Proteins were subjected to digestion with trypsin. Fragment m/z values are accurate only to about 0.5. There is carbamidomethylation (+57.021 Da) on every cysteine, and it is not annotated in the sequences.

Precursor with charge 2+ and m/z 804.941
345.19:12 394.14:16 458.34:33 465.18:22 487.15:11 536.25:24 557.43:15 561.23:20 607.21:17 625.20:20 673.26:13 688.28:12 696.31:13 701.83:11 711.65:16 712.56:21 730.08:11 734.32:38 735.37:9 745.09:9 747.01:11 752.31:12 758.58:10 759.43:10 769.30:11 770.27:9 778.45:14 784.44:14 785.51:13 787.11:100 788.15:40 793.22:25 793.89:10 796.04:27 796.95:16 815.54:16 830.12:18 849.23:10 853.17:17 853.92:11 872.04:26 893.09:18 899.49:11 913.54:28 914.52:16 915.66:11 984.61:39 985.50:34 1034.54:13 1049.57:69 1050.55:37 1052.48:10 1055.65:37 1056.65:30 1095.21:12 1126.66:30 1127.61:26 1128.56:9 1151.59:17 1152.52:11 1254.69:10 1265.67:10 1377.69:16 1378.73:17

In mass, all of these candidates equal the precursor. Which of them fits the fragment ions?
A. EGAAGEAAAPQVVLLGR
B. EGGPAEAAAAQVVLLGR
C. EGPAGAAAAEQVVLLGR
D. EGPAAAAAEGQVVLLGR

C = EGPAGAAAAEQVVLLGR. Number of matched b and y ions: 8 for A, 8 for B, 15 for C and 9 for D.

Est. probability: 0.99
Peak assignments: y3 = 345.19 | y4 = 458.34 | y5 = 557.43 | y7 = 784.44 | y8 = 913.54 | y9 = 984.61 | y10 = 1055.65 | y11 = 1126.66 | y13 = 1254.69 | b8 = 625.20 | b9 = 696.31 | b12 = 1052.48 | b13 = 1151.59 | b15 = 1377.69 | b5-H2O = 394.14 | b6-H2O = 465.18 | b7-H2O = 536.25 | b8-H2O = 607.21 | b12-H2O = 1034.54 | prec-H2O^2 = 796.04 | y8 isotope = 914.52 | y10 isotope = 1056.65 | y11 isotope = 1127.61 | b13 isotope = 1152.52 | b15 isotope = 1378.73